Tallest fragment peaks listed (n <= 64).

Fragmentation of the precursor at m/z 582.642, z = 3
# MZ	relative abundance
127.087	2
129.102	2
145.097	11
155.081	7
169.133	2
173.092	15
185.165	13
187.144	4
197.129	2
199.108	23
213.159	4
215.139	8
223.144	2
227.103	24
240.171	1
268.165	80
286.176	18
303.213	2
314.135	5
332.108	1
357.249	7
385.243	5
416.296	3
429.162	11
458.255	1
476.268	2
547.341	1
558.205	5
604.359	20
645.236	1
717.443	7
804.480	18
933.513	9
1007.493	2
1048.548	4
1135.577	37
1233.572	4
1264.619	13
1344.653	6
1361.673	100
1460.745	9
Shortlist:
1) ATLVPESDESLGMLRK - 0.99
Modifications: none; Formula: C74H128N20O26S; Monoisotopic mass: 1744.9029 Da; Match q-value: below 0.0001; From protein: Large ribosomal subunit protein uL30 (rpl30p, A0A060HK13); Residues the ladder does not order: A1-T2, R15-K16
Fragment assignments:
y1-H2O 129.102
a2 145.097
b2-H2O 155.081
int. VP-CO 169.133
b2 173.092
int. LV-CO 185.165
int. TL-CO 187.144
int. VP 197.129
int. PE-CO 199.108
int. LV 213.159
int. TL 215.139
int. PE 227.103
b3-H2O 268.165
b3 286.176
y2 303.213
int. PES 314.135
int. ESD 332.108
a4 357.249
b4 385.243
y3 416.296
int. PESD 429.162
y8-H2O 2+ 458.255
y4 547.341
int. PESDE 558.205
y5 604.359
int. PESDES 645.236
y6 717.443
y7 804.480
y8 933.513
y9 1048.548
y10 1135.577
y11 1264.619
y12-NH3 1344.653
y12 1361.673
y13 1460.745

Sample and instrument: This sample is of Nitrososphaera viennensis EN76 origin. Conditions of this sample: strain: EN76; material: cells; treatment: copper limitation (TETA chelator); time: 13 days; extract: TRIzol protein extract. Enzyme used for proteolysis: trypsin. Data were collected on Q Exactive Plus. Fragments with a clear isotope pattern were recalculated as singly charged ions.